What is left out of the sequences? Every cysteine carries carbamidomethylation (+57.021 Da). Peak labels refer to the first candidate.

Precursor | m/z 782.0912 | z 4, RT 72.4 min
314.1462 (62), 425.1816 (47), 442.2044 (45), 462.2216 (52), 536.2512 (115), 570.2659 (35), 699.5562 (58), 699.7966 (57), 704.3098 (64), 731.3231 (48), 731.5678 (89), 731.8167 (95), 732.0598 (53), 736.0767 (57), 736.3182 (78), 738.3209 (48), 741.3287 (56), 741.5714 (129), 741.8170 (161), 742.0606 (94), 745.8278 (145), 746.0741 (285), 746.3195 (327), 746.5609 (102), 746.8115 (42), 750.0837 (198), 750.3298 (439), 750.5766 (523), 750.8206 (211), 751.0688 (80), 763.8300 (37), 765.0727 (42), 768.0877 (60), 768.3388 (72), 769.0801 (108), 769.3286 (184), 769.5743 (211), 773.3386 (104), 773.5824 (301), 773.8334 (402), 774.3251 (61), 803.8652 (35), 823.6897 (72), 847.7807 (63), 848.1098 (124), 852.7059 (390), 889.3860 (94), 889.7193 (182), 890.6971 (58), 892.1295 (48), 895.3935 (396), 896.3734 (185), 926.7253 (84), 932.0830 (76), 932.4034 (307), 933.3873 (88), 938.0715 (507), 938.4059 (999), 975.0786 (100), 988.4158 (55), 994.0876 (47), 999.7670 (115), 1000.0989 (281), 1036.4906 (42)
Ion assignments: 462.2216 (y4); 803.8652 (y14++); 536.2512 (y14+++); 823.6897 (y21+++); 852.7059 (y22+++); 895.3935 (y23+++); 938.0715 (y24+++); 999.7670 (y26+++); 314.1462 (b4); 442.2044 (b5); 570.2659 (b6); 425.1816 (b5-NH3); 768.3388 (b8-NH3); 938.4059 (y24+++ isotope); 1000.0989 (y26+++ isotope)
Assignment: GAGQQQSQEMMEVDRRVESEESGDEEGK (prob. 90%)
Modified residues: none
Molecular formula: C121H197N39O54S2
Mass error: +1.5 ppm
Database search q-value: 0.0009
Residues the ladder does not order: G1-A2, G3-Q4, Q8-D14, R15-D24, E25-K28

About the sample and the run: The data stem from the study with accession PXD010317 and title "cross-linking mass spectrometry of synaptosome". Sample organism: Mus musculus. Synaptosomes/microsomes isolated by sucrose-gradient centrifugation, cross-linked with 1 mM DSSO, reduced, alkylated, Lys-C/trypsin digested, SCX fractionated; C18 reversed-phase LC on Orbitrap with CID-MS2-MS3-ETD-MS2 acquisition. Sample conditions: run type: fraction series; strain: C57BL/6; material: cerebellum; extract: synaptosome fraction; treatment: DSSO cross-linking; fraction: SCX fraction 17. Proteins were proteolysed with trypsin. Instrument = LTQ Orbitrap Elite; fragmentation = CID.